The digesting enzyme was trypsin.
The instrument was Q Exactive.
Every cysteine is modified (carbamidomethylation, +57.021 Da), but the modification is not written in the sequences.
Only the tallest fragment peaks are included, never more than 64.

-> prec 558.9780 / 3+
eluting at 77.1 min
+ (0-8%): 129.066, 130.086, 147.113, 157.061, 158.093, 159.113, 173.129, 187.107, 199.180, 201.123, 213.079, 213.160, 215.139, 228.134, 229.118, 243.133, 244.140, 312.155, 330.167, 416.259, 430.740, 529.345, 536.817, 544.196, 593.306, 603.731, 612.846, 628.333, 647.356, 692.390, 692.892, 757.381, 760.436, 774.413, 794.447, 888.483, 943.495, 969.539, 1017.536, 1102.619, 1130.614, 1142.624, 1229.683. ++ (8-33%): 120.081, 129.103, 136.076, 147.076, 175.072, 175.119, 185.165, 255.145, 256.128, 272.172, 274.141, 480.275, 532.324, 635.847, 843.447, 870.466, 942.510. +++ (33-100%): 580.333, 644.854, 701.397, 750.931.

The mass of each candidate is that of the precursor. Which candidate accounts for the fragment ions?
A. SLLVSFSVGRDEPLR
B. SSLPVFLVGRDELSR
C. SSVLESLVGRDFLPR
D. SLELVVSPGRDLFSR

C
b and y ions matched to peaks: 3 for A, 4 for B, 14 for C and 4 for D.

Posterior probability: 0.99
Marked peaks:
175.12,y1 +R
272.17,y2 +P
532.32,y4 +FL
647.36,y5 +D
430.74,y7++ +GR
480.28,y8++ +V
536.82,y9++ +L
580.33,y10++ +S
644.85,y11++ +E
701.40,y12++ +L
750.93,y13++ +V
794.45,y14++ +S
175.07,b2 +SS
274.14,b3 +V
158.09,y1-NH3
255.15,y2-NH3
843.45,y7-NH3
942.51,y8-NH3
1142.62,y10-NH3
635.85,y11-H2O++
692.39,y12-H2O++
157.06,b2-H2O
256.13,b3-H2O
147.08,a2
159.11,internal SV-CO
173.13,internal SL-CO
185.17,internal VL-CO
187.11,internal SV
201.12,internal SL
213.16,internal VL
215.14,internal LE-CO
243.13,internal LE
312.16,internal LES-H2O
330.17,internal LES
120.08,F immonium
692.89,y12-H2O++ M+1